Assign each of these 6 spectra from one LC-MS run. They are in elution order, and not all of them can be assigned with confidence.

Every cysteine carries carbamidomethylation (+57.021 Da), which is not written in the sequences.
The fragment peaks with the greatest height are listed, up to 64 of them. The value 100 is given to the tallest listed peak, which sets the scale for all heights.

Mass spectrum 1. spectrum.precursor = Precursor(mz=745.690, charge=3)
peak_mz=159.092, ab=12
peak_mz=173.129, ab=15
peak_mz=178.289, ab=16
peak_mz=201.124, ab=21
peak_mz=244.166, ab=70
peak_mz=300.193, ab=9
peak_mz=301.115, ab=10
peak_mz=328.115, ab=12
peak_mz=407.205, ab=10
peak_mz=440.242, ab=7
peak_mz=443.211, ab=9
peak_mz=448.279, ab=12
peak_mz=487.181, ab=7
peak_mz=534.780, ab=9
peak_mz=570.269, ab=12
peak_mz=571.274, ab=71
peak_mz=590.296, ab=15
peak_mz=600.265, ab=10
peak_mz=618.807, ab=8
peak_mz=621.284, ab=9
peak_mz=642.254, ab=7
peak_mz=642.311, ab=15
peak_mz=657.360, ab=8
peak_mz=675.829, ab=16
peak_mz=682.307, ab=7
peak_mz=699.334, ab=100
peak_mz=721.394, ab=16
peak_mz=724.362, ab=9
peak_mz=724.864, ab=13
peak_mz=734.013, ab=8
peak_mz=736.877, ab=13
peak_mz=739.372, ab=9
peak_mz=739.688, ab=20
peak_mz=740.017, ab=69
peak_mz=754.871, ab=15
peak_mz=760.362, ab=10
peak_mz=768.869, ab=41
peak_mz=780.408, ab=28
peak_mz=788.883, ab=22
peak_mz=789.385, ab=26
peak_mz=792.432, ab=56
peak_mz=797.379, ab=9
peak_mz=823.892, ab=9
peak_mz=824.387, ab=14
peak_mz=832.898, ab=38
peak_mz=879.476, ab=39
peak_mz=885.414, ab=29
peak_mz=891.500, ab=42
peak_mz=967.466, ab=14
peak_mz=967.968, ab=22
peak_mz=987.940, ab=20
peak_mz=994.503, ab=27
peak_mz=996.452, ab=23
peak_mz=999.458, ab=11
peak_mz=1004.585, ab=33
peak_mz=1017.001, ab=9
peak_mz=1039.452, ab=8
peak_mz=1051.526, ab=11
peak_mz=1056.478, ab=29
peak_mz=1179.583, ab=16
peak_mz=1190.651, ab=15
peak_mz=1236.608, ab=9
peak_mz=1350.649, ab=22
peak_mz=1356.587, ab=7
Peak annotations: [(244.17, "y(2)"), (571.27, "y(5)"), (642.31, "y(6)"), (699.33, "y(7)"), (885.41, "y(8)"), (443.21, "y(8)(2+)"), (999.46, "y(9)"), (1056.48, "y(10)"), (621.28, "y(12)(2+)"), (1356.59, "y(13)"), (407.21, "b(3)"), (570.27, "b(4)"), (780.41, "b(6)"), (879.48, "b(7)"), (440.24, "b(7)(2+)"), (994.50, "b(8)"), (1051.53, "b(9)"), (1179.58, "b(10)"), (590.30, "b(10)(2+)"), (1236.61, "b(11)"), (618.81, "b(11)(2+)"), (1350.65, "b(12)"), (675.83, "b(12)(2+)"), (768.87, "b(13)(2+)"), (797.38, "b(14)(2+)"), (832.90, "b(15)(2+)"), (996.45, "b(18)(2+)"), (682.31, "y(7)-NH3"), (1039.45, "y(10)-NH3"), (760.36, "b(13)-NH3(2+)"), (823.89, "b(15)-H2O(2+)"), (824.39, "b(15)-NH3(2+)"), (987.94, "b(18)-NH3(2+)"), (739.69, "precursor-H2O(3+)"), (740.02, "precursor-NH3(3+)"), (301.12, "int. DGQ"), (328.12, "int. PDD"), (159.09, "immonium W")]
Candidates:
1) SYRYPLVDGQGNWGAPDDPK: very strong, 99%
Share of listed intensity explained: 67%
Measured neutral mass: 2234.048 Da

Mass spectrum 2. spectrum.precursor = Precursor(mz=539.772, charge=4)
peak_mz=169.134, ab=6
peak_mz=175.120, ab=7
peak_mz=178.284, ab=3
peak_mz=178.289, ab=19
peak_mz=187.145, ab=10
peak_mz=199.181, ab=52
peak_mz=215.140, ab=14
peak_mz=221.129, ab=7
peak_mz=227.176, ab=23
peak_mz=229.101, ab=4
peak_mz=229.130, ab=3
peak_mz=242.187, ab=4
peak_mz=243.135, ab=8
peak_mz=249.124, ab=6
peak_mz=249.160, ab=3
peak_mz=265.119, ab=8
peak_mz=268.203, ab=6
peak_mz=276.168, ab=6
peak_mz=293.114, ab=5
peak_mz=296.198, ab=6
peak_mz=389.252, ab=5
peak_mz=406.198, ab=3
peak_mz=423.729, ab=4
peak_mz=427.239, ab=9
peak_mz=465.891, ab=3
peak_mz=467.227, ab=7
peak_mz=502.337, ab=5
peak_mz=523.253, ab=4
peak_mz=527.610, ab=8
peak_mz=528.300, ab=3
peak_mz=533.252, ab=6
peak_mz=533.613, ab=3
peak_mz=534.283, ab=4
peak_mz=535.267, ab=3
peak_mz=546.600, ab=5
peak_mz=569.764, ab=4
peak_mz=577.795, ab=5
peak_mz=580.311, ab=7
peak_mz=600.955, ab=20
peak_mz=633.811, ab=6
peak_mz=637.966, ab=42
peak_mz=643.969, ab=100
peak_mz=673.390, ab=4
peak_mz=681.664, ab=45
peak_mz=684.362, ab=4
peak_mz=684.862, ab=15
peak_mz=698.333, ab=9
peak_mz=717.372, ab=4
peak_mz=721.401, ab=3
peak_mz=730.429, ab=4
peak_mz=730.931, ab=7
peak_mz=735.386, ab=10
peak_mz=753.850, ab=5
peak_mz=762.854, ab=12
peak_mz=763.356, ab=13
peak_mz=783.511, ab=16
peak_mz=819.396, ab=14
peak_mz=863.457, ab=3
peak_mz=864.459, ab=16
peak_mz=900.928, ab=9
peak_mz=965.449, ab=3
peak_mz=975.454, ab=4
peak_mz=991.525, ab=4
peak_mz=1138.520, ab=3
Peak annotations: [(175.12, "y(1)"), (467.23, "y(3)"), (580.31, "y(4)"), (717.37, "y(5)"), (975.45, "y(7)"), (1138.52, "y(8)"), (569.76, "y(8)(2+)"), (633.81, "y(9)(2+)"), (698.33, "y(10)(2+)"), (465.89, "y(10)(3+)"), (762.85, "y(11)(2+)"), (819.40, "y(12)(2+)"), (546.60, "y(12)(3+)"), (900.93, "y(13)(2+)"), (600.96, "y(13)(3+)"), (965.45, "y(14)(2+)"), (643.97, "y(14)(3+)"), (681.66, "y(15)(3+)"), (227.18, "b(2)"), (753.85, "y(11)-H2O(2+)"), (199.18, "a(2)"), (535.27, "precursor-H2O(4+)"), (215.14, "int. LE-CO"), (243.14, "int. LE"), (265.12, "int. EY-CO"), (293.11, "int. EY"), (406.20, "int. LEY"), (763.36, "y(11)(2+) M+1")]
Candidates:
1) LLEYLEEKYEEHLYER: very strong, 99%
Share of listed intensity explained: 60%
Measured neutral mass: 2155.059 Da

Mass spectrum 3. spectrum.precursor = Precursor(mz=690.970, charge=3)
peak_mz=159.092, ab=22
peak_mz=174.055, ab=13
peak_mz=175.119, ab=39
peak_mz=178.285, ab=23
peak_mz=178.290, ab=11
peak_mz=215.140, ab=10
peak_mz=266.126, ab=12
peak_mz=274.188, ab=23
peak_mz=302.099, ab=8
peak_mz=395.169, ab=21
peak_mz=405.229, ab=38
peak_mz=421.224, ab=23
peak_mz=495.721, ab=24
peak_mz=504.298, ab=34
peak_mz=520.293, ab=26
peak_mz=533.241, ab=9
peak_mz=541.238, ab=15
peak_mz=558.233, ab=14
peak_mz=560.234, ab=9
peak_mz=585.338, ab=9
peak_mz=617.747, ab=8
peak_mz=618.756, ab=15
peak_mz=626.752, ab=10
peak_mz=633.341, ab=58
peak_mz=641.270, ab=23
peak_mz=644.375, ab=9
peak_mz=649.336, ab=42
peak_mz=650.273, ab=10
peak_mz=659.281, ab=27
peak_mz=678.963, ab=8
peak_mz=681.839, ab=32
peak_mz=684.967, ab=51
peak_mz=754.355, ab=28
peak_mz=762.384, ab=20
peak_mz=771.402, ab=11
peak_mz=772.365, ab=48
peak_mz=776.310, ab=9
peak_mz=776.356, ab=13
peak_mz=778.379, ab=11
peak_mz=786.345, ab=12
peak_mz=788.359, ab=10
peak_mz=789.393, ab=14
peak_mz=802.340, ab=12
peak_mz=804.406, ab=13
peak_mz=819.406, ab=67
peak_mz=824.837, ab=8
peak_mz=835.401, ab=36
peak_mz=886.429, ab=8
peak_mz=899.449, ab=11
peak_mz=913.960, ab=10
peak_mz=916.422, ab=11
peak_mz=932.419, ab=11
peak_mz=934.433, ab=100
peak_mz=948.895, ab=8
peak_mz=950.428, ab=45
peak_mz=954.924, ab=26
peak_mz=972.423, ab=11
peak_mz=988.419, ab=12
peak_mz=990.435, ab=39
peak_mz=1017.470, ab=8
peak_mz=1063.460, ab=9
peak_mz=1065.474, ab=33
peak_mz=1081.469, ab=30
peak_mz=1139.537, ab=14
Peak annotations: [(175.12, "y(1)"), (274.19, "y(2)"), (405.23, "y(3)"), (504.30, "y(4)"), (633.34, "y(5)"), (762.38, "y(6)"), (819.41, "y(7)"), (934.43, "y(8)"), (1081.47, "y(9)"), (541.24, "y(9)(2+)"), (650.27, "y(10)(2+)"), (266.13, "b(3)"), (395.17, "b(4)"), (558.23, "b(5)"), (659.28, "b(6)"), (772.37, "b(7)"), (990.44, "b(8)"), (495.72, "b(8)(2+)"), (626.75, "b(10)(2+)"), (948.90, "b(16)(2+)"), (916.42, "y(8)-H2O"), (1017.47, "y(9)-CH4SO"), (1063.46, "y(9)-H2O"), (641.27, "b(6)-H2O"), (754.36, "b(7)-H2O"), (972.42, "b(8)-H2O"), (560.23, "b(9)-H2O(2+)"), (617.75, "b(10)-H2O(2+)"), (824.84, "b(14)-H2O(2+)"), (684.97, "precursor-H2O(3+)"), (215.14, "int. TL"), (302.10, "int. DGE"), (159.09, "immonium W")]
Candidates:
1) AGHEYTLW[Dioxidation]M[Oxidation]DGEEVMVR: weak, 50%
2) AGHEYTLW[Dioxidation]MDGEEVM[Oxidation]VR: weak, 40%
Measured neutral mass: 2069.888 Da

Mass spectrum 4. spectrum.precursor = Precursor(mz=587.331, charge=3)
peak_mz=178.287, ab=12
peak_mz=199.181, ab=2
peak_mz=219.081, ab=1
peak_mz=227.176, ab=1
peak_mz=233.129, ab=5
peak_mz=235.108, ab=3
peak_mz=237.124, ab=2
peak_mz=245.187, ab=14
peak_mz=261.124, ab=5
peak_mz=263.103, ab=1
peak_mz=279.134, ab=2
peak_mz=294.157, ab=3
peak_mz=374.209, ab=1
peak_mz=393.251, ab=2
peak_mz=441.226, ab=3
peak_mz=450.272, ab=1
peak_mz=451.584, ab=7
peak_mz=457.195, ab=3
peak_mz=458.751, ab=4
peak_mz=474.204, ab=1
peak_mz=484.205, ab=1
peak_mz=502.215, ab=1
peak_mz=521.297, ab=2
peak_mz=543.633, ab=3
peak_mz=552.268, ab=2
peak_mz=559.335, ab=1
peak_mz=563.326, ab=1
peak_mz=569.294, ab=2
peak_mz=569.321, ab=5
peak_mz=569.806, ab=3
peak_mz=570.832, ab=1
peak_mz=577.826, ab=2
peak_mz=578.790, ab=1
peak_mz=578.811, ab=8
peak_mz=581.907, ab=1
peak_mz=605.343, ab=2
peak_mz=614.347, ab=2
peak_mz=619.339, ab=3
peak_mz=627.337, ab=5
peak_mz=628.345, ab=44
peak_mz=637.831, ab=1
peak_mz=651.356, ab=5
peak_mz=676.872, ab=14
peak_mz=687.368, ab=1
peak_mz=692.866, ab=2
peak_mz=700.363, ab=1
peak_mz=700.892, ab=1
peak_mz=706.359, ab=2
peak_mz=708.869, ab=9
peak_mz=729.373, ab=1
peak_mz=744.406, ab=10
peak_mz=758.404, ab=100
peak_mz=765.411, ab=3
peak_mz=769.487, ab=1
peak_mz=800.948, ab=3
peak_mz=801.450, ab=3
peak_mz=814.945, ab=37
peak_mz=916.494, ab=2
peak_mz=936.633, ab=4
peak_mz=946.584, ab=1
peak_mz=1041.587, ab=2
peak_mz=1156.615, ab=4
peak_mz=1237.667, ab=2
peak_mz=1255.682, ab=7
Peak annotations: [(245.19, "y(2)"), (263.10, "b(2)"), (1041.59, "b(9)"), (521.30, "b(9)(2+)"), (1156.62, "b(10)"), (578.81, "b(10)(2+)"), (1255.68, "b(11)"), (628.35, "b(11)(2+)"), (676.87, "b(12)(2+)"), (758.40, "b(13)(2+)"), (814.95, "b(14)(2+)"), (227.18, "y(2)-H2O"), (569.81, "b(10)-H2O(2+)"), (1237.67, "b(11)-H2O"), (619.34, "b(11)-H2O(2+)"), (235.11, "a(2)"), (233.13, "int. PY-CO"), (261.12, "int. PY"), (374.21, "int. PYL")]
Candidates:
1) DFGKRPQVLDVPYLL: very strong, 99%
Share of listed intensity explained: 67%
Measured neutral mass: 1758.971 Da

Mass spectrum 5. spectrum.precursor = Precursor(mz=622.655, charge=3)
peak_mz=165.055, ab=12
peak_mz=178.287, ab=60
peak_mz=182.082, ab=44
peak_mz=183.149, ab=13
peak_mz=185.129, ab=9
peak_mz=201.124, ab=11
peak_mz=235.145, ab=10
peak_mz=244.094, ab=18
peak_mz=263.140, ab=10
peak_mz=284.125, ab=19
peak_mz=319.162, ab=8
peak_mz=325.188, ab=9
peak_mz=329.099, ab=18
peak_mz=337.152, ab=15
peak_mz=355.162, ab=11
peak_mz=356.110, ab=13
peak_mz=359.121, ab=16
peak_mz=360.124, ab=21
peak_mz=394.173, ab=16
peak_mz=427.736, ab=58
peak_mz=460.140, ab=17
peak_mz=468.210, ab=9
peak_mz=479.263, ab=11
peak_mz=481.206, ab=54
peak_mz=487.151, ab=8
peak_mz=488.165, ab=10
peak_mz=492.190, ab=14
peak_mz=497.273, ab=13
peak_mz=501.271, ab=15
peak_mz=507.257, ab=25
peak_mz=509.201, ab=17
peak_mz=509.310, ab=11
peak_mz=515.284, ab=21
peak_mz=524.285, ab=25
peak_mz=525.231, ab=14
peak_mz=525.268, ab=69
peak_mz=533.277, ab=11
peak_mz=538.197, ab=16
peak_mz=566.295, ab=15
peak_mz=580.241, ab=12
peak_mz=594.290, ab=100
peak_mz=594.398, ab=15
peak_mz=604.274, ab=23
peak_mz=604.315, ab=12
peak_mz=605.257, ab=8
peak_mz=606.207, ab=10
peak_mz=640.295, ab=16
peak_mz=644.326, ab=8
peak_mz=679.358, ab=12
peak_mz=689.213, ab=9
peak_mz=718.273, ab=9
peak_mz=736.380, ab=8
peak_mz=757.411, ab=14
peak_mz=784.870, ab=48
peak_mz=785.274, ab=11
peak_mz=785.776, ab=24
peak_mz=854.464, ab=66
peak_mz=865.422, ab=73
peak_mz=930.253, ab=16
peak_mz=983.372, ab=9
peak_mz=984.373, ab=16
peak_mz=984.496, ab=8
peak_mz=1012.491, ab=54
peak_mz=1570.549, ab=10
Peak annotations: [(319.16, "y(3)"), (515.28, "y(5)"), (644.33, "y(6)"), (757.41, "y(7)"), (854.46, "y(8)"), (427.74, "y(8)(2+)"), (501.27, "y(9)(2+)"), (679.36, "b(5)"), (736.38, "b(6)"), (865.42, "b(7)"), (1012.49, "b(8)"), (984.50, "a(8)")]
Candidates:
1) RFDFLGEFPLEPVN[Deamidated]GK: moderate, 65%
Measured neutral mass: 1864.943 Da

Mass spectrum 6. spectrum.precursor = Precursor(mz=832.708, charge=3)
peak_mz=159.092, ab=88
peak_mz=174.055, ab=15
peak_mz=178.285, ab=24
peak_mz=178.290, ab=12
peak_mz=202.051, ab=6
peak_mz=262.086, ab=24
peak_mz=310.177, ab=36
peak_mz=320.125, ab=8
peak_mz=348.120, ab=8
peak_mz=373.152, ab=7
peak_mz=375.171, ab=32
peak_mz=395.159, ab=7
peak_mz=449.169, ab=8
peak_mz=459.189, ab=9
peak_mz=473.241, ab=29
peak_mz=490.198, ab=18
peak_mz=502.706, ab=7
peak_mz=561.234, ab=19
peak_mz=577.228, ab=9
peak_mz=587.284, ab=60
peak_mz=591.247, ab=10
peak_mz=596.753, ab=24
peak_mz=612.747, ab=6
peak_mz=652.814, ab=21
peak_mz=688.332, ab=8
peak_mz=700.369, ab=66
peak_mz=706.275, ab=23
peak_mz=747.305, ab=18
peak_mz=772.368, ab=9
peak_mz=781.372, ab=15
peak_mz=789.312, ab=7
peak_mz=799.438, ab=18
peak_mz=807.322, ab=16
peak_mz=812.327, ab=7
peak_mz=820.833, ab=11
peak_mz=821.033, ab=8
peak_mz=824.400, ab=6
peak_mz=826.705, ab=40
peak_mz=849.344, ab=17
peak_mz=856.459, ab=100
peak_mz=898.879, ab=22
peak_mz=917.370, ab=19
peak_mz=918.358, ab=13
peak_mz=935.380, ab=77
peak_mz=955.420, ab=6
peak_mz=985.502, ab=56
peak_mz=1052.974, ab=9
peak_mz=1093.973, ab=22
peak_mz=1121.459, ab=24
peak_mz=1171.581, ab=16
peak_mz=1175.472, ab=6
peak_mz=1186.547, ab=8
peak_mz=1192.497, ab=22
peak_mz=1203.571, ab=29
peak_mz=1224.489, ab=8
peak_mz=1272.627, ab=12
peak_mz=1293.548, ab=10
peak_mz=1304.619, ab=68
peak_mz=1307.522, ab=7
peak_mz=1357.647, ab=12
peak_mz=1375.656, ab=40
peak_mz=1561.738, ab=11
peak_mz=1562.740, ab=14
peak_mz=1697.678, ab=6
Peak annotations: [(310.18, "y(2)"), (473.24, "y(3)"), (587.28, "y(4)"), (700.37, "y(5)"), (799.44, "y(6)"), (856.46, "y(7)"), (985.50, "y(8)"), (1203.57, "y(9)"), (1304.62, "y(10)"), (652.81, "y(10)(2+)"), (1375.66, "y(11)"), (688.33, "y(11)(2+)"), (1561.74, "y(12)"), (781.37, "y(12)(2+)"), (262.09, "b(2)"), (375.17, "b(3)"), (490.20, "b(4)"), (591.25, "b(5)"), (706.28, "b(6)"), (807.32, "b(7)"), (935.38, "b(8)"), (1121.46, "b(9)"), (1192.50, "b(10)"), (1293.55, "b(11)"), (1697.68, "b(14)"), (1186.55, "y(9)-NH3"), (1357.65, "y(11)-H2O"), (772.37, "y(12)-H2O(2+)"), (1052.97, "y(17)-NH3(2+)"), (789.31, "b(7)-H2O"), (917.37, "b(8)-H2O"), (918.36, "b(8)-NH3"), (1175.47, "b(10)-NH3"), (826.71, "precursor-H2O(3+)"), (320.13, "int. TW[Dioxidation]"), (348.12, "int. W[Dioxidation]E"), (449.17, "int. TW[Dioxidation]E"), (159.09, "immonium W"), (1562.74, "y(12) M+1")]
Candidates:
1) M[Oxidation]NIDTDTQWATW[Dioxidation]EGVLNYYK: strong, 90%
Share of listed intensity explained: 78%
Measured neutral mass: 2495.102 Da

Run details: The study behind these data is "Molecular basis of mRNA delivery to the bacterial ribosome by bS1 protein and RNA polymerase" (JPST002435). Source species: Escherichia coli. The digest was prepared with trypsin. Acquisition: HCD on Orbitrap Fusion Lumos.